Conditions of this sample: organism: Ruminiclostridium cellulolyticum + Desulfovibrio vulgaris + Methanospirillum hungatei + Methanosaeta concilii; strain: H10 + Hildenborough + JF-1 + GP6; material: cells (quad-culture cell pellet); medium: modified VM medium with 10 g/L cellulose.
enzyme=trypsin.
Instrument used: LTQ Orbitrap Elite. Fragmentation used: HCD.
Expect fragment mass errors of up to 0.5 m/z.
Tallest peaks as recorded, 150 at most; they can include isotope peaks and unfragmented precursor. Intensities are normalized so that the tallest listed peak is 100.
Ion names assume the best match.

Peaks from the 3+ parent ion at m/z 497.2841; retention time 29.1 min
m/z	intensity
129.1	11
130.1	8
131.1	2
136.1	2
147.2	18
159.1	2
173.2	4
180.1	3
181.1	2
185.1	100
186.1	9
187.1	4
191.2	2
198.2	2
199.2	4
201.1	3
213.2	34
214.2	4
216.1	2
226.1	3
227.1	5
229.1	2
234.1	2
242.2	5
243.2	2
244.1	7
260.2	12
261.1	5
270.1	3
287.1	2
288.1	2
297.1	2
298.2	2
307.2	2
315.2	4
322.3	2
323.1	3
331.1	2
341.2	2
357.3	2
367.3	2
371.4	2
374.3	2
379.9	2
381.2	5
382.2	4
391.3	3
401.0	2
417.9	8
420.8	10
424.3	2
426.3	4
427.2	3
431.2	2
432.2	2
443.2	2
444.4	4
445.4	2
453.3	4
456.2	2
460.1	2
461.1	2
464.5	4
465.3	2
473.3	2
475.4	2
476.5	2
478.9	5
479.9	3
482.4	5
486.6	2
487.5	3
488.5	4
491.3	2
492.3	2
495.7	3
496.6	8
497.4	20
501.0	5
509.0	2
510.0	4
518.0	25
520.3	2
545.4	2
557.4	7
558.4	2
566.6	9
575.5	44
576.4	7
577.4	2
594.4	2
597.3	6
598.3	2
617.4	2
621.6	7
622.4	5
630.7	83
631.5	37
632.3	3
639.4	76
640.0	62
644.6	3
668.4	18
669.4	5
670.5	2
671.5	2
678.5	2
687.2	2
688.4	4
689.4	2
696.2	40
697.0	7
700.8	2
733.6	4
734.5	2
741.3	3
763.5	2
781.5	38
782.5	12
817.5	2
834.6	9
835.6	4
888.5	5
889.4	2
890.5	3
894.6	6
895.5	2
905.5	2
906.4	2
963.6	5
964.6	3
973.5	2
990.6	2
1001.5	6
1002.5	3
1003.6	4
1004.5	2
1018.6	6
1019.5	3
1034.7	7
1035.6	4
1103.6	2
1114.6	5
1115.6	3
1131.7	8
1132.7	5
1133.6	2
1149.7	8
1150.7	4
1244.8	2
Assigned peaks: y1 147.2; y2 260.2; y4 520.3; y6 733.6; y7 834.6; y7²⁺ 417.9; y8 963.6; y8²⁺ 482.4; y9 1034.7; y9²⁺ 518.0; y10 1149.7; y10²⁺ 575.5; y11²⁺ 639.4; y12²⁺ 696.2; b2 213.2; y1-H2O 129.1; y2-H2O 242.2; y10-H2O 1131.7; y10-H2O²⁺ 566.6; y11-H2O³⁺ 420.8; a2 185.1; y6 isotope 734.5; y7 isotope 835.6; y8 isotope 964.6; y9 isotope 1035.6; y10 isotope 1150.7
Possible identities:
1. VIQDAETGRFILK, 0.99
Precursor mass error: +0.3 ppm | Protein's organism: Ruminiclostridium cellulolyticum | Residues the ladder does not order: G8-R9, F10-I11